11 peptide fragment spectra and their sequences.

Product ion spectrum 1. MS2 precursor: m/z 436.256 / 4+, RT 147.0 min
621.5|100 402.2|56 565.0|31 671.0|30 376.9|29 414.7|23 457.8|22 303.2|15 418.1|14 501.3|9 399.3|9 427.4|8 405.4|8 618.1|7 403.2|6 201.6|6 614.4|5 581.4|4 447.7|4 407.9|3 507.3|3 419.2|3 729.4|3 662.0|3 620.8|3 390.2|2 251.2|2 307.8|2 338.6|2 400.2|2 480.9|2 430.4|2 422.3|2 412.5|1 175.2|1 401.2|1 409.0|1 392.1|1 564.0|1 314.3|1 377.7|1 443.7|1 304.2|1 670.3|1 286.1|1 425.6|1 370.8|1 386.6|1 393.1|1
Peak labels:
ion	m/z
y(2)+ +QR	303.2
y(3)+ +V	402.2
y(3)++	201.6
y(4)+ +V	501.3
y(4)++	251.2
y(5)+ +L	614.4
y(5)++	307.8
y(6)+ +D	729.4
y(7)++ +V	414.7
b(5)++	457.8
b(6)++ +V	507.3
b(7)++ +D	565.0
b(7)+++	376.9
b(8)++ +L	621.5
b(9)++ +V	671.0
b(9)-H2O++	662.0
y(3)+ 13C	403.2
Peptide: [+229.1629]-FRFPHVDLVVQR
Confidence: 99%
Modifications: a TMT 6/10/11-plex tag on the N-terminus
Intensity explained: 78%
Taxon: Rattus norvegicus

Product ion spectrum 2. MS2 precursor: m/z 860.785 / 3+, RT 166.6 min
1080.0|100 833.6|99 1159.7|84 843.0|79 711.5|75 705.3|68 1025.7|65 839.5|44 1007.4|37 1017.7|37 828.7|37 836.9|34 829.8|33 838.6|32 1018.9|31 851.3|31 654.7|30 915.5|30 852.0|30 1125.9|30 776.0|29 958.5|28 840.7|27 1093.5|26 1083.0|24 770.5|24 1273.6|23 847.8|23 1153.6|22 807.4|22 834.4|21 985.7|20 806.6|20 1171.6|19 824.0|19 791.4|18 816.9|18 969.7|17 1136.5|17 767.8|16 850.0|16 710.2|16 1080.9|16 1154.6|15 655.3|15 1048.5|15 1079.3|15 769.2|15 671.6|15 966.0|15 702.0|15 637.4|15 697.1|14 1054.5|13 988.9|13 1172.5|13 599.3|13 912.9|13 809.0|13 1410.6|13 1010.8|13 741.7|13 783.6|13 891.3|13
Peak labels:
ion	m/z
y(8)+	915.5
y(10)+ +ED	1159.7
y(12)++ +HI	705.3
y(19)++	1048.5
b(6)+	783.6
b(8)+ +SD	985.7
b(10)+ +SV	1171.6
b(11)++ +H	654.7
b(12)++ +I	711.5
b(13)++ +E	776.0
b(14)++ +D	833.6
b(19)++	1083.0
b(9)-H2O+	1054.5
b(10)-H2O+	1153.6
b(10)-H2O+ 13C	1154.6
b(10)+ 13C	1172.5
Peptide: [+229.1629]-ALALANSDSVHIEDAEAVEQLR
Confidence: 90%
Modifications: a TMT 6/10/11-plex tag on the N-terminus
Intensity explained: 32%
Taxon: Rattus norvegicus

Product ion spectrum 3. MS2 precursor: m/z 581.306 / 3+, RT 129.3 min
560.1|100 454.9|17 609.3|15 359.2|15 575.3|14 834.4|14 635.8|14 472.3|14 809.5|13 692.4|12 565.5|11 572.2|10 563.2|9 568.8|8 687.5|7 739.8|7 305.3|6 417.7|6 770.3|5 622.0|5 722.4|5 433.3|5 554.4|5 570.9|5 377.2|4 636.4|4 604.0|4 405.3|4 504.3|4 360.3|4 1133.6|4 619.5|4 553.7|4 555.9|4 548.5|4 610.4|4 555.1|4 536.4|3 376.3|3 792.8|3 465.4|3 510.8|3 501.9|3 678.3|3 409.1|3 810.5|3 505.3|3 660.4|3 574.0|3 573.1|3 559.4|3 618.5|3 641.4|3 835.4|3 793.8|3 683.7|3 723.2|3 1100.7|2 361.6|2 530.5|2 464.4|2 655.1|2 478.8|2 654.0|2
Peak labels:
ion	m/z
y(3)+ +PSR	359.2
y(4)+ +L	472.3
y(5)+ +H	609.3
y(6)+ +L	722.4
y(7)+ +S	809.5
y(7)++	405.3
y(8)++ +V	454.9
b(3)+ +[+229.1629]-DLN	572.2
b(5)+ +M[+15.9949]D	834.4
b(8)+ +VSL	1133.6
b(9)++ +H	635.8
b(10)++ +L	692.4
parent-H2O+++	575.3
y(3)+ 13C	360.3
b(3)+ 13C	573.1
y(5)+ 13C	610.4
y(6)+ 13C	723.2
y(7)+ 13C	810.5
b(5)+ 13C	835.4
Peptide: [+229.1629]-DLNM[+15.9949]DVSLHLPSR
Confidence: 99%
Modifications: a TMT 6/10/11-plex tag on the N-terminus and oxidation on M4
Intensity explained: 38%
Taxon: Rattus norvegicus

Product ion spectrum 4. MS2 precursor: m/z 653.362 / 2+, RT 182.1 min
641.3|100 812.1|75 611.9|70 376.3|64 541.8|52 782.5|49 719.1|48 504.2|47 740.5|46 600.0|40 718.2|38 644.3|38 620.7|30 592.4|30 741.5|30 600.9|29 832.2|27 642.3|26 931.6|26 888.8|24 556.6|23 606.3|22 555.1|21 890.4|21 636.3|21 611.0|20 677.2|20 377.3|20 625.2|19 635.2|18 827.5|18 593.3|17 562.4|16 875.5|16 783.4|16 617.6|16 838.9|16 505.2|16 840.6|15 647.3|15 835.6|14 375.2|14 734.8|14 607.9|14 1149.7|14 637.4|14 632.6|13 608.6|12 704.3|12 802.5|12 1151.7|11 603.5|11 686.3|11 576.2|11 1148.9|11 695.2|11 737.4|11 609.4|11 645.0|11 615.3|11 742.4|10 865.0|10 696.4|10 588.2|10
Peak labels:
ion	m/z
y(3)+ +SIR	375.2
y(4)+ +E	504.2
y(7)+ +C[+57.0215]IL	890.4
b(2)+ +[+229.1629]-WC[+57.0215]	576.2
b(4)+ +IL	802.5
b(5)+ +E	931.6
parent-H2O++	644.3
y(4)+ 13C	505.2
Peptide: [+229.1629]-WC[+57.0215]ILESIR
Confidence: 90%
Modifications: a TMT 6/10/11-plex tag on the N-terminus and carbamidomethylation on C2
Intensity explained: 12%

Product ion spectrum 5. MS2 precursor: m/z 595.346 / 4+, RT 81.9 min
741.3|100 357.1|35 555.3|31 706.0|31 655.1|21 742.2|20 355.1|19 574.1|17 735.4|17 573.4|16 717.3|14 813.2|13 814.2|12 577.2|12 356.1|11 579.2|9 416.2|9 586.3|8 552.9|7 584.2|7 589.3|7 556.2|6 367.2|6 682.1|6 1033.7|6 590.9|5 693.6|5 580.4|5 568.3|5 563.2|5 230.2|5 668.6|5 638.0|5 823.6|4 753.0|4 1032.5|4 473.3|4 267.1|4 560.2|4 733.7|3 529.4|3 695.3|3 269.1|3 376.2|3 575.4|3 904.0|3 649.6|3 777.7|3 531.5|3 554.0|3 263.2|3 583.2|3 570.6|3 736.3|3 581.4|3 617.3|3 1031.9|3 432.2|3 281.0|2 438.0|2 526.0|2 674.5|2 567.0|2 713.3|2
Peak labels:
ion	m/z
y(1)+ +K[+229.1629]	376.2
y(8)++	717.3
y(9)++ +A	753.0
y(11)+++ +K[+229.1629]T	655.1
b(2)+ +[+229.1629]-AD	416.2
b(7)++	573.4
b(8)++ +E	638.0
b(11)++ +NQE	823.6
Peptide: [+229.1629]-ADK[+229.1629]TAAEENQEK[+229.1629]K[+229.1629]
Confidence: 99%
Modifications: a TMT 6/10/11-plex tag on the N-terminus, a TMT 6/10/11-plex tag on K3, a TMT 6/10/11-plex tag on K12 and a TMT 6/10/11-plex tag on K13
Intensity explained: 13%
Taxon: Rattus norvegicus

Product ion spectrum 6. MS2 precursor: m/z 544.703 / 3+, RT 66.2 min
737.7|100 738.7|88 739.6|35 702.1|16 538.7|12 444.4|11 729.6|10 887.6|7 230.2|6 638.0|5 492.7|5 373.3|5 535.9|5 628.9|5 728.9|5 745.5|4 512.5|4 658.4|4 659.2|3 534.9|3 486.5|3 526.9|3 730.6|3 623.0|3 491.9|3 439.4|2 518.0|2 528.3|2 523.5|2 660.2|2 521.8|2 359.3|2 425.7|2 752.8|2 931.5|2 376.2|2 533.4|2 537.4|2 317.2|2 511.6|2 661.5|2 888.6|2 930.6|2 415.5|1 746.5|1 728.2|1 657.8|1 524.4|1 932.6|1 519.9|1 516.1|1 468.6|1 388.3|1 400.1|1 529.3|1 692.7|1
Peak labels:
ion	m/z
y(4)+	887.6
y(4)++	444.4
y(5)++ +K[+229.1629]	623.0
y(6)++ +A	658.4
b(3)+ +[+229.1629]-SAK[+229.1629]	745.5
b(3)++	373.3
b(6)++ +PGK[+229.1629]	628.9
parent-H2O+++	538.7
b(3)+ 13C	746.5
y(4)+ 13C	888.6
Peptide: [+229.1629]-SAK[+229.1629]PGK[+229.1629]K[+229.1629]
Confidence: 90%
Modifications: a TMT 6/10/11-plex tag on the N-terminus, a TMT 6/10/11-plex tag on K3, a TMT 6/10/11-plex tag on K6 and a TMT 6/10/11-plex tag on K7
Intensity explained: 13%
Taxon: Rattus norvegicus

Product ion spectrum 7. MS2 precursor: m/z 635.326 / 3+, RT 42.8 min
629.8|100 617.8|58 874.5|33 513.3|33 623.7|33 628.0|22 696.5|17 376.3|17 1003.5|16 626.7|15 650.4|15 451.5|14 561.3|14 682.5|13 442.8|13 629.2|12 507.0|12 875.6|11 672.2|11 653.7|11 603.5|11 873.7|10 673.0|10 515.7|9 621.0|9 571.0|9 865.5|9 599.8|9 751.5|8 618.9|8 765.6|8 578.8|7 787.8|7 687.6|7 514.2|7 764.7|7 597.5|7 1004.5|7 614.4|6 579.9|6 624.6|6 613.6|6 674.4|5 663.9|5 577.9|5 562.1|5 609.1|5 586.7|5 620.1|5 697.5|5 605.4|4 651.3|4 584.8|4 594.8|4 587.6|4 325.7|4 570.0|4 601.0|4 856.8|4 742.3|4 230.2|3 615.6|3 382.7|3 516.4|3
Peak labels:
ion	m/z
y(1)+ +K[+229.1629]	376.3
y(2)+ +H	513.3
y(3)+ +H	650.4
y(3)++	325.7
y(4)++ +N	382.7
y(5)++ +H	451.5
y(6)++ +E	515.7
y(8)++ +SE	623.7
y(9)++ +P	672.2
b(3)+ +[+229.1629]-TTE	561.3
b(6)+ +PSE	874.5
b(7)+ +E	1003.5
b(8)++ +H	571.0
b(9)++ +N	628.0
b(10)++ +H	696.5
y(6)-H2O++	507.0
y(2)+ 13C	514.2
y(3)+ 13C	651.3
b(6)+ 13C	875.6
b(7)+ 13C	1004.5
Peptide: [+229.1629]-TTEPSEEHNHHK[+229.1629]
Confidence: 99%
Modifications: a TMT 6/10/11-plex tag on the N-terminus and a TMT 6/10/11-plex tag on K12
Intensity explained: 40%
Taxon: Rattus norvegicus

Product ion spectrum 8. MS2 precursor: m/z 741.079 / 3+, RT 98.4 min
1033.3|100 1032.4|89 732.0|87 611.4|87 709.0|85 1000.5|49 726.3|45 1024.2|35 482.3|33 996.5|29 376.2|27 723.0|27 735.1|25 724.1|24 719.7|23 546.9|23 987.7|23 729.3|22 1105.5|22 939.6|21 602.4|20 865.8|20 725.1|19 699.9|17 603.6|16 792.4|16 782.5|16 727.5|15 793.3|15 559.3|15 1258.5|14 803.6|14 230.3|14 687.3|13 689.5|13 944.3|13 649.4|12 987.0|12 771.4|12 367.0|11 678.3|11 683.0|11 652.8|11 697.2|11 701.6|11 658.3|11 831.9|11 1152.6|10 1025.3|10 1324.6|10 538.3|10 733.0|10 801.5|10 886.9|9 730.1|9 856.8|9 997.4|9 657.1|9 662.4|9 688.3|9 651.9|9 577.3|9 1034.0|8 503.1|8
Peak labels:
ion	m/z
y(1)+ +K[+229.1629]	376.2
y(4)++ +TEK[+229.1629]	482.3
y(5)++ +E	546.9
y(6)++ +E	611.4
y(8)++ +ND	726.3
y(9)++ +L	782.5
y(10)++ +V	831.9
y(12)++ +SQ	939.6
b(3)+ +[+229.1629]-NSQ	559.3
b(4)+ +V	658.3
b(5)+ +L	771.4
b(7)+ +ND	1000.5
b(9)+ +EE	1258.5
parent-H2O+++	735.1
Peptide: [+229.1629]-NSQVLNDEETEK[+229.1629]K[+229.1629]
Confidence: 99%
Modifications: a TMT 6/10/11-plex tag on the N-terminus, a TMT 6/10/11-plex tag on K12 and a TMT 6/10/11-plex tag on K13
Intensity explained: 28%
Taxon: Rattus norvegicus

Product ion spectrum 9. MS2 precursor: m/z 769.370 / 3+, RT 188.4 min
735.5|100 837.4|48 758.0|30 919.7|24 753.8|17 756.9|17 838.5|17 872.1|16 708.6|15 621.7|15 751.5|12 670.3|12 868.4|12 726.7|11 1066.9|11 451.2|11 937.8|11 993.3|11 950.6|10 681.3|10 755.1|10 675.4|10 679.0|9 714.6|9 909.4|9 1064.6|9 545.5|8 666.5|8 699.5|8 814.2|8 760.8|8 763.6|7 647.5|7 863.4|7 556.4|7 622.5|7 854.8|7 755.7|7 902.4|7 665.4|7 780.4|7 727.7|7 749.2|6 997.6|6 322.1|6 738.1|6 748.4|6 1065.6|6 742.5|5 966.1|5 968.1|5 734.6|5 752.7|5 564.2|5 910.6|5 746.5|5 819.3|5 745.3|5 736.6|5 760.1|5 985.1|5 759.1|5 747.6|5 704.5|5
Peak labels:
ion	m/z
y(2)+ +FR	322.1
y(3)+ +E	451.2
y(5)+ +TI	665.4
y(6)+ +D	780.4
y(7)+ +G	837.4
y(8)+ +I	950.6
y(9)+ +N	1064.6
b(5)+	868.4
b(6)+ +E	997.6
b(8)++ +NM	621.7
b(9)++ +N	679.0
b(10)++ +I	735.5
b(13)++ +GDT	872.1
b(15)++ +IE	993.3
b(16)++ +F	1066.9
b(14)-H2O++	919.7
y(7)+ 13C	838.5
y(9)+ 13C	1065.6
Peptide: [+229.1629]-M[+15.9949]SQYLENMNIGDTIEFR
Confidence: 99%
Modifications: a TMT 6/10/11-plex tag on the N-terminus and oxidation on M1
Intensity explained: 46%
Taxon: Rattus norvegicus

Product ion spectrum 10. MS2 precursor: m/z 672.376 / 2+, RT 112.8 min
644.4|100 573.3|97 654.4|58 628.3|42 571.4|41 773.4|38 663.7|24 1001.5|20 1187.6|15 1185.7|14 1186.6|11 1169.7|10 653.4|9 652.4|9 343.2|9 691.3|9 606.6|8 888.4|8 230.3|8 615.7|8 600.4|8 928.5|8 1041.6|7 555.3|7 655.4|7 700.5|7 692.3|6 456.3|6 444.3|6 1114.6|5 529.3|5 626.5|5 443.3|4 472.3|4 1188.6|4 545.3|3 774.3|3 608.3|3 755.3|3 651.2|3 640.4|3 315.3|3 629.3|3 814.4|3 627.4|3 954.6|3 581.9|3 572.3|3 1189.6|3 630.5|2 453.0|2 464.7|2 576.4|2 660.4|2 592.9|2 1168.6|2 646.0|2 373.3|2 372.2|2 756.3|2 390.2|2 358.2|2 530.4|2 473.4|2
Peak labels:
ion	m/z
y(5)+	644.4
y(6)+ +E	773.4
y(7)+ +D	888.4
y(8)+ +I	1001.5
b(1)+ +[+229.1629]-I	343.2
b(2)+ +I	456.3
b(3)+ +D	571.4
b(4)+ +E	700.5
b(5)+ +N	814.4
b(6)+ +N	928.5
b(7)+ +L	1041.6
b(8)+ +Q	1169.7
y(6)-H2O+	755.3
a(1)+	315.3
parent-H2O++	663.7
b(3)+ 13C	572.3
y(6)+ 13C	774.3
Peptide: [+229.1629]-IIDENNLQR
Confidence: 99%
Modifications: a TMT 6/10/11-plex tag on the N-terminus
Intensity explained: 42%

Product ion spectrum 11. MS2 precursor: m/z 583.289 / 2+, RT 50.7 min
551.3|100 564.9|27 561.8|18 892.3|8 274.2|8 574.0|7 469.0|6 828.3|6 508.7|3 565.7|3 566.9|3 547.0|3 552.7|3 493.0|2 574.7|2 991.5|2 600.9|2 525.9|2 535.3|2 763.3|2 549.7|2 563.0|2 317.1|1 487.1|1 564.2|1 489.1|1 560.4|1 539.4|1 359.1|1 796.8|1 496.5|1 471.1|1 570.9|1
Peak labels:
ion	m/z
y(2)+ +VR	274.2
b(5)+	892.3
Peptide: [+229.1629]-EQM[+15.9949]EEVR
Confidence: 90%
Modifications: a TMT 6/10/11-plex tag on the N-terminus and oxidation on M3
Intensity explained: 7%

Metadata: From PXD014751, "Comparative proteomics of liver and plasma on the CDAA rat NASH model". Organism(s): Rattus norvegicus. Sample details: strain: Han Wistar (RjHan:WI); time: 12 weeks on diet; diet: CDAA and CSAA animals mixed in one TMT plex. Digestion protease: trypsin. Acquisition: CID on Orbitrap Fusion Lumos. Fragment m/z values are accurate only to about 0.5.